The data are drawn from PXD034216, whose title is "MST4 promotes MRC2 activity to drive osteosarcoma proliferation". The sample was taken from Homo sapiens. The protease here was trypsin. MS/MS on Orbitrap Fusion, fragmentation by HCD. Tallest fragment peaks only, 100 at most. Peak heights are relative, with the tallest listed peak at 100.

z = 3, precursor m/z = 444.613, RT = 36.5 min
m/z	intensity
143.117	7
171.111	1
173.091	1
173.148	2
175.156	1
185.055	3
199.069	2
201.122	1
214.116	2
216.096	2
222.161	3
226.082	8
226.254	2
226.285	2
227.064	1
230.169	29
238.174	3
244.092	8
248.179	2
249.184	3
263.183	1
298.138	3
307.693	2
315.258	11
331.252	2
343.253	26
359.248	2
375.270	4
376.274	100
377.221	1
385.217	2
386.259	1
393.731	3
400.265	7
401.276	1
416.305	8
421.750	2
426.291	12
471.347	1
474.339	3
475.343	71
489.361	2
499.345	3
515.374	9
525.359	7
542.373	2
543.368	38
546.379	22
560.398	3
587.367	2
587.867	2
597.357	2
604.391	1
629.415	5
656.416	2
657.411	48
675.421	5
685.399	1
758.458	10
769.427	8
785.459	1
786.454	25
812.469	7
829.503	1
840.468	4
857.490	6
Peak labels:
mz,ion
376.27,y1
475.34,y2
657.41,b4
543.37,b3
230.17,intact tag
343.25,b1
786.45,b5
546.38,y3
426.29,b2-H2O
315.26,a1
758.46,a5
515.37,a3
244.09,internal NE
769.43,b5-NH3
416.31,a2
226.08,internal NE-H2O
525.36,b3-H2O
143.12,internal AV-CO
857.49,b6
629.42,a4
675.42,y4
840.47,b6-NH3
238.17,y2^2
216.10,internal NE-CO
359.25,y1-NH3
214.12,internal VN
201.12,internal TV
171.11,internal AV
ID: [+229.1629]-LTVNEAVK[+229.1629] (prob. 99%)
PTMs: a TMT 6/10/11-plex tag on the N-terminus and a TMT 6/10/11-plex tag on K8
Share of listed intensity explained: 85%
Backbone bonds with an ion: 6 of 7
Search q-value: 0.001
Source protein: Plectin (PLEC, Q15149)